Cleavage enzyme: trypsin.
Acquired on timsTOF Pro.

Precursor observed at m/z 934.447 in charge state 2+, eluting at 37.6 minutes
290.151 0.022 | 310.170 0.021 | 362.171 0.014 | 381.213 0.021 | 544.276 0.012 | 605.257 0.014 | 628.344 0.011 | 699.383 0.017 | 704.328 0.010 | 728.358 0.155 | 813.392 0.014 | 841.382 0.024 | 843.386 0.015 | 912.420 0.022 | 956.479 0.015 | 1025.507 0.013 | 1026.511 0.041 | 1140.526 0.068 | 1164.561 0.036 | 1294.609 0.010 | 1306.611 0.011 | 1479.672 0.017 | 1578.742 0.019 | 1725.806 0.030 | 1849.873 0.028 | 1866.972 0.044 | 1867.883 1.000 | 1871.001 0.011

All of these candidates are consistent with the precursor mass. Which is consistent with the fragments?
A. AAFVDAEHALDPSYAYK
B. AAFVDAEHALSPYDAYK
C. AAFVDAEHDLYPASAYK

Choose A, AAFVDAEHALDPSYAYK. Matches (b and y ions) = 16 for A, 13 for B and 9 for C.

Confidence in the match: 0.99
Ion assignments: 310.17 is y2 +YK, 381.21 is y3 +A, 544.28 is y4 +Y, 728.36 is y6 +PS, 843.39 is y7 +D, 956.48 is y8 +L, 1164.56 is y10 +HA, 1479.67 is y13 +DAE, 1578.74 is y14 +V, 1725.81 is y15 +F, 290.15 is b3 +AAF, 704.33 is b7, 841.38 is b8 +H, 912.42 is b9 +A, 1025.51 is b10 +L, 1140.53 is b11 +D, 1306.61 is b13-H2O, 813.39 is a8, 1867.88 is parent, 362.17 is internal-FVD